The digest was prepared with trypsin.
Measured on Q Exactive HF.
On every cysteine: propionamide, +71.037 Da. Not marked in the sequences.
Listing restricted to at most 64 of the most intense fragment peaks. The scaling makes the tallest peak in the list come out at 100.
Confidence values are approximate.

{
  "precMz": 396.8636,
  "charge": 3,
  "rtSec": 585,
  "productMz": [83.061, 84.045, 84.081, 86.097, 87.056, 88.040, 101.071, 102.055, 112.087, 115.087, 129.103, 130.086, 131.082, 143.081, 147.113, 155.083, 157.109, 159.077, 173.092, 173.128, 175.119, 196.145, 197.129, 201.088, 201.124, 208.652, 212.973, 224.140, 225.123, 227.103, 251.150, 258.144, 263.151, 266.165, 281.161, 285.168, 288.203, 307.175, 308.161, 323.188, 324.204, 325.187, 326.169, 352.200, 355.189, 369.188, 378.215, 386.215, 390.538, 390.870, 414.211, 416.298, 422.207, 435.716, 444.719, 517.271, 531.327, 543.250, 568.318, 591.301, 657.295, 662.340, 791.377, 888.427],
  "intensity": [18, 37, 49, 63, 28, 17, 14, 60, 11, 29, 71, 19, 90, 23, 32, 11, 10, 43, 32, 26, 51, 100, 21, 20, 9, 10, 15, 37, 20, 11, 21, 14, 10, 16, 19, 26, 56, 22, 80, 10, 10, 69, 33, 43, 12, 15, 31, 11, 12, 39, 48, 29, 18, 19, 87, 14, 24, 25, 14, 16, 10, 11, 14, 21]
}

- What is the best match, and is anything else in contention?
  {"SAAAPEEEKEK": "99%"}

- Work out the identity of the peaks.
  147.113 is y1, 662.340 is y5, 791.377 is y6, 888.427 is y7, 444.719 is y7++, 159.077 is b2, 129.103 is y1-H2O, 130.086 is y1-NH3, 258.144 is y2-H2O, 435.716 is y7-H2O++, 131.082 is a2, 84.045 is immonium E-H2O, 84.081 is immonium K-NH3, 102.055 is immonium E
Another precursor seems to contribute: RQEENDKLR/3 at m/z 396.54, with 175.119 is y1, 285.168 is b2, 288.203 is y2, 414.211 is b3, 416.298 is y3, 531.327 is y4, 543.250 is b4, 657.295 is b5